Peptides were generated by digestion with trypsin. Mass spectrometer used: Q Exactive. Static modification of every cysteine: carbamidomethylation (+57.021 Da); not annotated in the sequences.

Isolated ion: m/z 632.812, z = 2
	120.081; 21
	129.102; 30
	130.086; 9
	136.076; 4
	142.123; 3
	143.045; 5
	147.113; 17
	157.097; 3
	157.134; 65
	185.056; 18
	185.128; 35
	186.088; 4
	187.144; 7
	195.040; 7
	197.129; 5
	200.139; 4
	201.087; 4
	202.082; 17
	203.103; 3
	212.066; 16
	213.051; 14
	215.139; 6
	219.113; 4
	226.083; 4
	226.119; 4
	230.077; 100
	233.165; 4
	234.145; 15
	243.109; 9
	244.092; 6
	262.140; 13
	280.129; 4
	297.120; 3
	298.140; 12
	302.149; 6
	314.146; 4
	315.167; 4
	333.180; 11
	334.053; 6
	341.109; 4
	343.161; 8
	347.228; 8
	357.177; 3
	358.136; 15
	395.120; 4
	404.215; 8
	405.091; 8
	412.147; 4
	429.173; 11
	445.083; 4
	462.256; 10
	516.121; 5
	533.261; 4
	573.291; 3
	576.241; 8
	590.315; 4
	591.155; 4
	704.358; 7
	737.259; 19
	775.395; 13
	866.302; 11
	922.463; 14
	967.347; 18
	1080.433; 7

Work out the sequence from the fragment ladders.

The neutral mass calculated from the precursor m/z 632.812 and charge 2+ is 1263.609 Da.

y ladder, starting at 19.018 for water plus a proton, read from the C-terminus:
y1 147.113: +128.095 = K
y2 234.145: +87.032 = S
y3 347.228: +113.083 = L/I
y4 462.256: +115.028 = D
y5 590.315: +128.059 = Q
y6 704.358: +114.043 = N
y7 775.395: +71.037 = A
y8 922.463: +147.068 = F
From the last y ion to the whole peptide (MH+): 342.15 = a gap (residues unknown)

b ions: N-terminus first, starting mass one proton (1.007):
b2 230.077: +229.070 = a gap (could be D + N, in either order)
b3 343.161: +113.084 = L/I

So far the sequence reads {229.070}LFANQDLSK, with masses in place of the unread parts. L = Leu or Ile.

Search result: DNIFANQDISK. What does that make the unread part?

The gap of 229.070 is DN, calculated 229.070.
Peptide mass: 1263.610 Da (calculated).

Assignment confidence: 99%
Peaks accounted for:
mz,ion
230.08,b2
129.10,y1-H2O
120.08,imm F
147.11,y1
202.08,a2
212.07,b2-H2O
358.14,internal NQD
234.15,y2
213.05,b2-NH3
922.46,y8
775.40,y7
429.17,internal ANQD
462.26,y4
130.09,y1-NH3
343.16,b3
347.23,y3
704.36,y6
315.17,a3
314.15,internal ANQ
590.32,y5
357.18,internal QDI
573.29,y5-NH3